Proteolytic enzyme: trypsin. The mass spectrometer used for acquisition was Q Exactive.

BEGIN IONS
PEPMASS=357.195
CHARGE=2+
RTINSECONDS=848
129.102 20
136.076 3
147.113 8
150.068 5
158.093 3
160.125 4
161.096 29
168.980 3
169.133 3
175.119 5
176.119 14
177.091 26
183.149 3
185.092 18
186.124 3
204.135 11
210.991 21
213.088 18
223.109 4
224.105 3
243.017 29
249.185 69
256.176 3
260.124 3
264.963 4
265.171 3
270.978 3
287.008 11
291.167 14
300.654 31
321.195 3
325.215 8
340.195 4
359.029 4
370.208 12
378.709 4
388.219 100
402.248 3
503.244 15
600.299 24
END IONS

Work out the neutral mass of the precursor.
First m/z − 1.00728, then × 2: 712.375 Da.

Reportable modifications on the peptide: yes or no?
No, there is none to report.

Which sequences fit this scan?
IPDPSGK
Chance of being right: 0.99

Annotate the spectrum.
y1 = 147.113; y2 = 204.135; y3 = 291.167; y4 = 388.219; y5 = 503.244; y6 = 600.299; y6^2+ = 300.654; y1-18 = 129.102; y2-18 = 186.124; y4-18 = 370.208; a2 = 183.149

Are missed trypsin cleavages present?
Zero missed sites.